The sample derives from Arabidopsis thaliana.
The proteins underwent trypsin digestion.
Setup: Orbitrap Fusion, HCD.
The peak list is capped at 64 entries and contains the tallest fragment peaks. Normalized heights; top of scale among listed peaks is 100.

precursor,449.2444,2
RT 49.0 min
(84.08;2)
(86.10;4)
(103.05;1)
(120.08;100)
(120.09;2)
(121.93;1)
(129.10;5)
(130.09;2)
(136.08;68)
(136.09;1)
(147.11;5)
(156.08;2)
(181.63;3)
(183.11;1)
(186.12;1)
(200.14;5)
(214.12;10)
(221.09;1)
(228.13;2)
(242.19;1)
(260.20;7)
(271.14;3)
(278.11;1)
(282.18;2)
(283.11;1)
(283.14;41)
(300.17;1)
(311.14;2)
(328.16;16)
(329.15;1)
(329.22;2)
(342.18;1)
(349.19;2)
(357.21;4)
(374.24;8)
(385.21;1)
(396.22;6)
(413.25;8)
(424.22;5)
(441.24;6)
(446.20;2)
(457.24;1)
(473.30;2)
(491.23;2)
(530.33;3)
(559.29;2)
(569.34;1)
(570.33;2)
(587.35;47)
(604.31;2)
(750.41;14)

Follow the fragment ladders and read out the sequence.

The uncharged mass of the precursor at m/z 449.2444 (2+) is 896.474 Da.

y ions in order from the C-terminus, measured from water plus a proton (19.018):
y1 147.11: +128.09 = K
y2 260.20: +113.09 = L/I
y3 374.24: +114.04 = N
y4 473.30: +99.06 = V
y5 530.33: +57.03 = G
y6 587.35: +57.02 = G
y7 750.41: +163.06 = Y
Gap between the last y ion and the whole peptide (MH+): 147.07 = F

Answer: the peptide is FYGGVNIK, with calculated mass 896.476 Da. Caveat: nothing in these steps tells L from I.

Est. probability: 99%
Marked peaks: 120.08 [imm. F], 136.08 [imm. Y], 587.35 [y6], 283.14 [a2], 328.16 [int(GGVN)], 750.41 [y7], 214.12 [int(VN)], 374.24 [y3], 260.20 [y2], 200.14 [int(NI-CO)], 147.11 [y1], 129.10 [y1-H2O], 357.21 [y3-NH3], 86.10 [imm. L/I], 530.33 [y5], 271.14 [int(GVN)], 130.09 [y1-NH3], 228.13 [int(NI)], 473.30 [y4], 84.08 [imm. K-NH3], 311.14 [b2], 570.33 [y6-NH3], 278.11 [int(YGG)], 221.09 [int(YG)], 186.12 [int(VN-CO)], 242.19 [y2-H2O]